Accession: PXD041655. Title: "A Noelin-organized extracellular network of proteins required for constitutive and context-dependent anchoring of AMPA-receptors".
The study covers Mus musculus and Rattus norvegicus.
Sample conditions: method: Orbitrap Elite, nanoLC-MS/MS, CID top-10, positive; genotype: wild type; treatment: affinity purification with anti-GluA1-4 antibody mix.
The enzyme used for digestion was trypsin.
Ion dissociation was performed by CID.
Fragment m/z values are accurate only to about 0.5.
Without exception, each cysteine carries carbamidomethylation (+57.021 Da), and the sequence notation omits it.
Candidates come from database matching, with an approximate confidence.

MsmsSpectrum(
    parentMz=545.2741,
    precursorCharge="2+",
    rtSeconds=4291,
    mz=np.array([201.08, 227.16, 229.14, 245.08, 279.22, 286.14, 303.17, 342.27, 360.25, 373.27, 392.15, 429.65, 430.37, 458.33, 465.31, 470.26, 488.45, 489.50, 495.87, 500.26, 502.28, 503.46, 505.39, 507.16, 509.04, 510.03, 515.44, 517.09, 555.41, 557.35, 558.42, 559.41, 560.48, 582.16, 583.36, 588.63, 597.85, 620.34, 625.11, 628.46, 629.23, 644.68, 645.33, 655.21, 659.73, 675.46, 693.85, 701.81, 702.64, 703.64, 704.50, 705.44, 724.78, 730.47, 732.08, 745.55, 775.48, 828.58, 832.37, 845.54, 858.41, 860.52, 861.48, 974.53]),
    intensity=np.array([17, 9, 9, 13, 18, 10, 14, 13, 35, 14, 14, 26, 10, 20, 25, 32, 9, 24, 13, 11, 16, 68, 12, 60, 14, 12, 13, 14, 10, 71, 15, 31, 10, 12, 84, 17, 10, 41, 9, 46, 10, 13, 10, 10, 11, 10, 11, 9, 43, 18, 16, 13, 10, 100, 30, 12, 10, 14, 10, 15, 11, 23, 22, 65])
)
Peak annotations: 245.08 (y2 +EP), 360.25 (y3 +D), 507.16 (y4 +F), 620.34 (y5 +L), 861.48 (y7 +LQ), 229.14 (b2 +LD), 342.27 (b3 +L), 470.26 (b4 +Q), 583.36 (b5 +L), 730.47 (b6 +F), 845.54 (b7 +D), 974.53 (b8 +E), 227.16 (y2-H2O), 201.08 (a2)
Sequences that fit:
* LDLQLFDEP: very strong, 99%
Modifications: none; Chemical formula: C50H76N10O17; Calculated mass: 1088.5390 Da; Error: -4.9 ppm; Share of listed intensity explained: 37%; Stretches of unproven order: L1-D2